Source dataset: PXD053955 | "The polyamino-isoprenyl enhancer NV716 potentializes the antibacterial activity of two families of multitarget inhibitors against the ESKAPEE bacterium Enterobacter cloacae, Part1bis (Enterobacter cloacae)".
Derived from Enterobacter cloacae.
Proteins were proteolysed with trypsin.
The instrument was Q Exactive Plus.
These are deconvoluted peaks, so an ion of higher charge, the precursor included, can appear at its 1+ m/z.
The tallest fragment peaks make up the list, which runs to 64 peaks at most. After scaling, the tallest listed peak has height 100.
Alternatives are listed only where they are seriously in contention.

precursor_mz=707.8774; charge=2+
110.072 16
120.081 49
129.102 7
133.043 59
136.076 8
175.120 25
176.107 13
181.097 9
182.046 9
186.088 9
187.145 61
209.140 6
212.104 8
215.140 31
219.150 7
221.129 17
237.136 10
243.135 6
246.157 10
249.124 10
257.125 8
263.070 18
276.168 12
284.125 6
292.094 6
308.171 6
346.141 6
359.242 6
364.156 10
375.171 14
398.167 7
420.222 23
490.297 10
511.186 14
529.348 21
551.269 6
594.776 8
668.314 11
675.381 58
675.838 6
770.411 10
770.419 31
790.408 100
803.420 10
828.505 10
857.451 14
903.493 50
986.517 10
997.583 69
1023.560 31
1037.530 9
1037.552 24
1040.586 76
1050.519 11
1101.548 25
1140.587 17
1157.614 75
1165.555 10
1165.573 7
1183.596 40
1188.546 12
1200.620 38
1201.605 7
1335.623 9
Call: TIC(cam)PDQK(carb)GLIAR
Conf.: good, 90%
Elemental formula: C59H103N19O19S | Theoretical neutral mass: 1413.7398 Da | Precursor error: +0.3 ppm | Intensity explained: 32% | Bonds covered: 7 of 11 | Protein's organism: Enterobacter cloacae | Stretches of unproven order: T1-I2, P4-D5, Q6-K7, G8-L9
Assigned peaks: imm(C(cam)) = 133.043; y1 = 175.120; a2 = 187.145; b2 = 215.140; y2 = 246.157; y3 = 359.242; b3 = 375.171; y5 = 529.348; y7 = 828.505; y9-NH3 = 1023.560; y9 = 1040.586; y10-NH3 = 1183.596; y10 = 1200.620